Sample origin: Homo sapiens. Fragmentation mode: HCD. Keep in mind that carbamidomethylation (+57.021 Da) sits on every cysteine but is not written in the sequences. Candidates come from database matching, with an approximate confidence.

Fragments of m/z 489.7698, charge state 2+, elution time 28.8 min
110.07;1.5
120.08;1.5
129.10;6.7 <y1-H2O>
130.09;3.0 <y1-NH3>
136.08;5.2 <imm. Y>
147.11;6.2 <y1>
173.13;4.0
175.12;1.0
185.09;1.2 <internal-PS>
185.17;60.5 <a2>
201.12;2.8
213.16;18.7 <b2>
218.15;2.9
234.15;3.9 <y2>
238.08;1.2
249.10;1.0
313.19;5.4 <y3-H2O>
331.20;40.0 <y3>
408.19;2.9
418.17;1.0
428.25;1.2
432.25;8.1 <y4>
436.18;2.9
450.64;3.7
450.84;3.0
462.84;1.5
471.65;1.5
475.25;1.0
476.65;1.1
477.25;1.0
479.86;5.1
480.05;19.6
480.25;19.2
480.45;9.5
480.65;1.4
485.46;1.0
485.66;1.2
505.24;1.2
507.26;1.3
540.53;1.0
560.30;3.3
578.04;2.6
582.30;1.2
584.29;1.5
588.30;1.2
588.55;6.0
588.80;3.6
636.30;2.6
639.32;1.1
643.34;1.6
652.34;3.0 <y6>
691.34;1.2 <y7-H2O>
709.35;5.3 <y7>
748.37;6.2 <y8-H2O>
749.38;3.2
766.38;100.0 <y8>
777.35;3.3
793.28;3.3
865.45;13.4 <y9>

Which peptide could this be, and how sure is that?
IVGGGYTPSK (confidence 0.99)

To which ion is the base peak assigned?
It is y8 at m/z 766.38: the last 8 residues (GGGYTPSK), charge 1+.

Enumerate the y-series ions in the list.
y1, y2, y3, y4, y6, y7, y8 and y9.

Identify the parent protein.
Dehydrogenase/reductase SDR family member 9 (DHRS9, Q9BPW9), residues 171 to 180.